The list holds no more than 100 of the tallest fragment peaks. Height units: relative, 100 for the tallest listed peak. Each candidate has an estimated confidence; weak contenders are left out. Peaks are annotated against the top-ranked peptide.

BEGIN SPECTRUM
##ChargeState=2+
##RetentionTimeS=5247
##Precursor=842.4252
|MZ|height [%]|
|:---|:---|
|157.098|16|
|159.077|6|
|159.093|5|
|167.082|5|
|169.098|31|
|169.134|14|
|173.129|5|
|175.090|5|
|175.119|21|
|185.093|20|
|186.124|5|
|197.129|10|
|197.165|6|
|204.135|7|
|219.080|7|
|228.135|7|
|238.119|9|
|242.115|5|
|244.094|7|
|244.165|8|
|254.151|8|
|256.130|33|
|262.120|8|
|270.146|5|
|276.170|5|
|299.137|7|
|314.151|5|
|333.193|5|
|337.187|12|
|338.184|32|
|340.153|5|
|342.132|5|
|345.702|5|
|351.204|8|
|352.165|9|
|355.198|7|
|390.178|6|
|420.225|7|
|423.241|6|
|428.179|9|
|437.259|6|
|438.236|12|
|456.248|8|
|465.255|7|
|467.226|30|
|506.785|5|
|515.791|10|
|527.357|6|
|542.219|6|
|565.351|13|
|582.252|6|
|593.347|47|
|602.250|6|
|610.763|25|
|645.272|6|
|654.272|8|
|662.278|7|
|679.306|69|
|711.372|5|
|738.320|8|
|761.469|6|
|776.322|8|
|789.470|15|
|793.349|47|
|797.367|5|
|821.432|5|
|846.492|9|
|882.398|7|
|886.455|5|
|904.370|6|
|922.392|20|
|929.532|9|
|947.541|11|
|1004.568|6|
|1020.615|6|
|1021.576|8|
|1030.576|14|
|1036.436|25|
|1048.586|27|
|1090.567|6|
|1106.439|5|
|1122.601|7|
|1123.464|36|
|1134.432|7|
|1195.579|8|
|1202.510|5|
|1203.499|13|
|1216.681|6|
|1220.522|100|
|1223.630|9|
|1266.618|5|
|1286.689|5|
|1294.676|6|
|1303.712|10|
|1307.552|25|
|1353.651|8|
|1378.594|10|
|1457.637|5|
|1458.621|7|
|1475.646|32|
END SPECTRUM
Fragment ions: y2 (204.135), y3 (351.204), y7 (821.432), y10 (1122.601), y12 (1294.676), b2 (262.120), b3 (390.178), y2-H2O (186.124), y3-H2O (333.193)
Likeliest peptide: FNQATTSISHFVFGK, probability 90%
Modified residues: none | Molecular formula: C78H114N20O22 | Precursor error: -3.4 ppm | Intensity explained: 5%
Apparently also in the isolation window: KFFGLPVGTTPASPSNENPDEYR, charge 3, m/z 841.75; its peaks: y1 (175.119), b2 (276.170), y2 (338.184), b3 (423.241), y3 (467.226), y4 (582.252), b5 (593.347), y5 (679.306), b7 (789.470), y6 (793.349), b8 (846.492), y7 (922.392), b9 (947.541), y8 (1036.436), b10 (1048.586), y9 (1123.464), b12 (1216.681), y10 (1220.522), b13 (1303.712), y11 (1307.552), y12 (1378.594), y13 (1475.646)

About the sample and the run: The sample is from Bombyx mori. The sample: material: whole animal; time: pupa, day 3 post-pupation; stage: pupa. Digestion of the proteins employed trypsin. MS2 spectra: HCD, acquired on Orbitrap Exploris 480.